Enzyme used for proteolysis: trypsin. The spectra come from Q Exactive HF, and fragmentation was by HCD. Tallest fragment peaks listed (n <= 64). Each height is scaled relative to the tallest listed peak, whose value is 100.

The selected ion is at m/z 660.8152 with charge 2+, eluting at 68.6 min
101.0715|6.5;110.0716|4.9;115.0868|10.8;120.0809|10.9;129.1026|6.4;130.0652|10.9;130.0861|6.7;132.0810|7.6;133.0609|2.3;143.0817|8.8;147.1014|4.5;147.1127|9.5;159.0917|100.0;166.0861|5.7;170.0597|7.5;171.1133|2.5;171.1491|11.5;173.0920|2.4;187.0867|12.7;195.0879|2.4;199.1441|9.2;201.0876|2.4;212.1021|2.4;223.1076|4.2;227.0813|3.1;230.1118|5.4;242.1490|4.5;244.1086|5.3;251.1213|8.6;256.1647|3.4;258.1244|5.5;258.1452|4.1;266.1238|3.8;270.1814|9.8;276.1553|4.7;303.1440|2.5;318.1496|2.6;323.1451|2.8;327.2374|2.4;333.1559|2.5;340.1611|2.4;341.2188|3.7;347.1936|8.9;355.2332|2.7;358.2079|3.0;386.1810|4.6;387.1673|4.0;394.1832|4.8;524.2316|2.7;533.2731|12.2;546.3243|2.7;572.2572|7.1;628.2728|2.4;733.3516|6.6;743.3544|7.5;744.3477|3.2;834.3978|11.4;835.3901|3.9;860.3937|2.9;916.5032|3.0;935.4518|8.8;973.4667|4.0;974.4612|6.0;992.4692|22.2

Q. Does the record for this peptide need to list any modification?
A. Modifications to report: none.

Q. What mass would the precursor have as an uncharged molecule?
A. Using (m/z − 1.00728) × 2, the mass is 1319.616 Da.

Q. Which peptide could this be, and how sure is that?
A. AAWGTTAEWAEK
Match confidence: 99%
Close rivals: -

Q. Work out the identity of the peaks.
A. 115.0868 = a2, 129.1026 = y1-H2O, 130.0861 = y1-NH3, 143.0817 = b2, 147.1127 = y1, 159.0917 = Imm-W, 173.0920 = internal TA, 201.0876 = internal AE, 244.1086 = internal WG, 258.1244 = internal AW, 258.1452 = y2-H2O, 276.1553 = y2, 347.1936 = y3, 386.1810 = b4, 387.1673 = internal AEW, 533.2731 = y4, 733.3516 = y6, 834.3978 = y7, 935.4518 = y8, 974.4612 = y9-H2O, 992.4692 = y9